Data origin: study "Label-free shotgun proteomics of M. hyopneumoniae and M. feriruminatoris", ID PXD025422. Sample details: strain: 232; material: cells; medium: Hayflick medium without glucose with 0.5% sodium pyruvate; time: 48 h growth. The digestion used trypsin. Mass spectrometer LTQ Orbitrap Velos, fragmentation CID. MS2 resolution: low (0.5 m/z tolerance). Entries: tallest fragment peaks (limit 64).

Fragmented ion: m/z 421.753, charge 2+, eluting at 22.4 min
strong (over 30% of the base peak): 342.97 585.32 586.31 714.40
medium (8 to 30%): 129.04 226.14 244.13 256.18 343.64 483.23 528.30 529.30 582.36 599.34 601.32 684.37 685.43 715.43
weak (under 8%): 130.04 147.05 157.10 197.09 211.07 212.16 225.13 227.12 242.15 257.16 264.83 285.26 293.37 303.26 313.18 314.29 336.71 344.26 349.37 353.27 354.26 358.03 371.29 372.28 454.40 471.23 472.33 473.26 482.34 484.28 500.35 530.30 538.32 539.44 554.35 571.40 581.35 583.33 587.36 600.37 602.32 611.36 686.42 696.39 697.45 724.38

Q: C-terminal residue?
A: It is lysine (K).

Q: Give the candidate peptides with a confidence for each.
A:
#1 KLEEVPK, probability 99%

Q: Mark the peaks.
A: y6 (714.40), y5 (601.32), y2 (244.13), b5 (599.34), y6+i (715.43), y1-H2O (129.04), y2-H2O (226.14), b5-NH3 (582.36), b4-NH3 (483.23), y5+i (602.32), b5-H2O (581.35), b5+i (600.37), b4 (500.35), b3 (371.29), y1 (147.05), b3-NH3 (354.26), y6-NH3 (697.45), b4-H2O (482.34), b2-NH3 (225.13), b4-NH3+i (484.28), b3-H2O (353.27), b2 (242.15)

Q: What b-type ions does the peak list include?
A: b2, b3, b4 and b5.

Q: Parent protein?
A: Large ribosomal subunit protein uL29 (rpl29, Q601K6, Mesomycoplasma hyopneumoniae), residues 61 to 67.

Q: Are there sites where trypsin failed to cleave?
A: 1 skipped, after K1.

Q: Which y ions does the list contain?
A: y1, y2, y5 and y6.